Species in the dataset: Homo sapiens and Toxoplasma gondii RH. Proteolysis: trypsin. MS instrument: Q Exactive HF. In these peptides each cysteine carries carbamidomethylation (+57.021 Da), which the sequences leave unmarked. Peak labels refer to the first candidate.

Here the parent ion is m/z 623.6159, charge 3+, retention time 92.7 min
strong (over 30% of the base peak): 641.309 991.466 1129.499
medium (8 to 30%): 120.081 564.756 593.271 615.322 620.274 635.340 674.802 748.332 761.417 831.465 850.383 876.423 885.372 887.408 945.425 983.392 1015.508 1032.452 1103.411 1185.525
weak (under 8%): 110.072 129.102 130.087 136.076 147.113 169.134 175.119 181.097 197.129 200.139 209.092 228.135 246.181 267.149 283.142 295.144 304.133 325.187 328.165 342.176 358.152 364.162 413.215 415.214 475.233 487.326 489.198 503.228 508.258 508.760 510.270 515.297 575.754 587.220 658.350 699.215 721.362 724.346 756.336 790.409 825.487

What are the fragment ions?
y(8): 991.47
y(9)^2: 564.76
y(11)^2: 674.80
y(7): 876.42
y(10)^2: 593.27
y(10): 1185.53
y(12)^2: 748.33
F immonium: 120.08
b(2)-18: 209.09
y(1): 147.11
y(2): 246.18
y(1)-18: 129.10
Y immonium: 136.08
y(4): 487.33
H immonium: 110.07
b(4)-18: 503.23
int(YGH): 358.15
y(1)-17: 130.09

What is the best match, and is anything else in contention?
{"EPFFYGHDNCDQLVK": "99%"}
Likely co-fragmented peptide: NLNAPVQPFEDPEHMK (3+, m/z 622.64): b(2) 228.14, b(3) 342.18, b(4) 413.22, y(3) 415.21, b(5) 510.27, y(5) 641.31, y(6) 756.34, y(7) 885.37, y(8) 1032.45, y(9) 1129.50